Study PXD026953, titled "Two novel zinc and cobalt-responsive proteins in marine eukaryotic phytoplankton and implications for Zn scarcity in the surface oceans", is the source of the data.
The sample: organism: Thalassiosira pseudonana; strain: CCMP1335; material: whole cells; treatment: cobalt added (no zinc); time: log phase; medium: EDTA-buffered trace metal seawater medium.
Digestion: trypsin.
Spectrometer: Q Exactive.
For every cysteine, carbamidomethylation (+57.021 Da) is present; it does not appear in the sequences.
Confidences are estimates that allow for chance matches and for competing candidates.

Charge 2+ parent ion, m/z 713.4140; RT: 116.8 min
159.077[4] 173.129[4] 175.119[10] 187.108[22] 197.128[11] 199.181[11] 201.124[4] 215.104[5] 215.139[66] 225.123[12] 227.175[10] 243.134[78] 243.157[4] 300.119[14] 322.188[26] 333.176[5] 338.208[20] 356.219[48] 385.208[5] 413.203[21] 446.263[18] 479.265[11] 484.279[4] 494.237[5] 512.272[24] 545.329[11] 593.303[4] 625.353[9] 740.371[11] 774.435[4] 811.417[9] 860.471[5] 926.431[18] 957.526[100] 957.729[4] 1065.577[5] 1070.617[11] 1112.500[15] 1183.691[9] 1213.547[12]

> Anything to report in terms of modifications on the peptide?
No, none.

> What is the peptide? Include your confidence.
1. EILLPSDIVIADK | secure, 99%

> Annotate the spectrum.
333.176 is y3; 446.263 is y4; 545.329 is y5; 860.471 is y8; 957.526 is y9; 479.265 is y9²⁺; 1070.617 is y10; 1183.691 is y11; 243.134 is b2; 356.219 is b3; 225.123 is b2-H2O; 338.208 is b3-H2O; 215.139 is a2; 199.181 is int(IL-CO); 227.175 is int(IL); 300.119 is int(PSD); 413.203 is int(LPSD); 512.272 is int(PSDIV); 625.353 is int(PSDIVI)

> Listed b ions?
b2 and b3.